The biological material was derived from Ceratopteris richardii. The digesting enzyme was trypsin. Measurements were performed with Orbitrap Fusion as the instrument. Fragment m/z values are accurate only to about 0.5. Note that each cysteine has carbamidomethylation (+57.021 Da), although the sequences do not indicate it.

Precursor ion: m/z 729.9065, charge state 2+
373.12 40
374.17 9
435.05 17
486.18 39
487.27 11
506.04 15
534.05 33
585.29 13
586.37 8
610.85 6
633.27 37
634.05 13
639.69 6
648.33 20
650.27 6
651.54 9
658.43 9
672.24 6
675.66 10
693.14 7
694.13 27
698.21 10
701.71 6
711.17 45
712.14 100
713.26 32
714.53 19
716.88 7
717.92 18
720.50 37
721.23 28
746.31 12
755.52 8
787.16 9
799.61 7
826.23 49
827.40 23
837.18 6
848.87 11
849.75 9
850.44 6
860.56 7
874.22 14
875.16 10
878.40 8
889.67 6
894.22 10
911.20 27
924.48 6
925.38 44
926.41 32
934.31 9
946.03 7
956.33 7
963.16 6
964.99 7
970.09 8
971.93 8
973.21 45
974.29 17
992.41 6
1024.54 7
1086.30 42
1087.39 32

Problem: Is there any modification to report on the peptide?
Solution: Yes, it has cyclisation to pyroglutamate on the N-terminus.

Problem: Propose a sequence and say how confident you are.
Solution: (-17.03)-QHADVVIQVLPTR
Estimated confidence: 99%
Alternatives: n/a

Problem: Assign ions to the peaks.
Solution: y3 373.12, y4 486.18, y5 585.29, y6 713.26, y7 826.23, y8 925.38, y9 1024.54, b4 435.05, b5 534.05, b6 633.27, b7 746.31, b8 874.22, b9 973.21, b10 1086.30, b9-NH3 956.33, a5 506.04, prec-H2O 2+ 720.50, y3 13C 374.17, y4 13C 487.27, y7 13C 827.40, b8 13C 875.16, y8 13C 926.41, b9 13C 974.29, b10 13C 1087.39

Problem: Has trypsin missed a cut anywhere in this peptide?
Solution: No site was missed.